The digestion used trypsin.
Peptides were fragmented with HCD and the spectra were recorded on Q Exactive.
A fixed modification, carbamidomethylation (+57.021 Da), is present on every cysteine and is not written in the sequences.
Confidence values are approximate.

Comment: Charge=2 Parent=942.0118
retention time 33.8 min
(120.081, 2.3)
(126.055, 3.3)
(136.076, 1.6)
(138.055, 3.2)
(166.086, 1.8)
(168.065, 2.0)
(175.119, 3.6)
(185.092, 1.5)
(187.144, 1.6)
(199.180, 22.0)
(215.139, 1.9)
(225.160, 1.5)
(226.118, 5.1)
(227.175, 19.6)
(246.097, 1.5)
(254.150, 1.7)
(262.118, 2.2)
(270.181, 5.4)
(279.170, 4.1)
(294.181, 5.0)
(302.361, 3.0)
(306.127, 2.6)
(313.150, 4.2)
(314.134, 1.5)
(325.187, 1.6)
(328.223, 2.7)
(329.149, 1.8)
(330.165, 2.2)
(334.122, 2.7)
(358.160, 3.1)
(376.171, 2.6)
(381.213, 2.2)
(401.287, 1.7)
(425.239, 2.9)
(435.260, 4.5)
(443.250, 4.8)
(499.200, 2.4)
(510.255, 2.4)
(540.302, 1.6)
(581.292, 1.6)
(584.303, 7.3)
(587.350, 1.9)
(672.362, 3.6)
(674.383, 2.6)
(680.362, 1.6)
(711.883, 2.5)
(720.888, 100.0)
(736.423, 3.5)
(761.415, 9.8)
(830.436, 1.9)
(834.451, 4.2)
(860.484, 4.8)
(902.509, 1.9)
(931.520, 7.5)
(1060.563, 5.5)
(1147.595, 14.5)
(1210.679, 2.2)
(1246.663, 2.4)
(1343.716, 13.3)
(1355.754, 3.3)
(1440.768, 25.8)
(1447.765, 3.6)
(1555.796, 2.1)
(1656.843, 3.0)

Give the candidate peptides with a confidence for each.
IITDPPVSEAVSSGEIIR (prob. 99%)

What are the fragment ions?
720.888 (y14^2) | 1440.768 (y14) | 199.180 (a2) | 227.175 (b2) | 1147.595 (y11) | 1343.716 (y13) | 761.415 (y7) | 931.520 (y9) | 1060.563 (y10) | 294.181 (int. PPV) | 443.250 (b4) | 860.484 (y8) | 672.362 (y13^2) | 175.119 (y1) | 736.423 (b7) | 1656.843 (y16) | 425.239 (b4-H2O) | 328.223 (b3) | 674.383 (y6) | 711.883 (y14-H2O^2) | 1246.663 (y12) | 510.255 (int. PPVSE) | 330.165 (int. ITD) | 381.213 (int. PPVS) | 1555.796 (y15) | 215.139 (int. IT) | 587.350 (y5) | 401.287 (y3) | 187.144 (int. IT-CO) | 581.292 (int. PPVSEA) | 540.302 (b5) | 314.134 (int. TDP)

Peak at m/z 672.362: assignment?
The peak at m/z 672.362 is y13^2: the last 13 residues (PVSEAVSSGEIIR), charge 2+.

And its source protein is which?
Lpg1751 family Dot/Icm T4SS effector (O6C86_08105, A0AAP3HE54), residues 31 to 48 (shared; other genes: 3).

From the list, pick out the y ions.
y1, y3, y5, y6, y7, y8, y9, y10, y11, y12, y13, y14, y15 and y16.

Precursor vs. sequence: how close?
The mass error is +2.3 ppm, as the calculated m/z is 942.0097.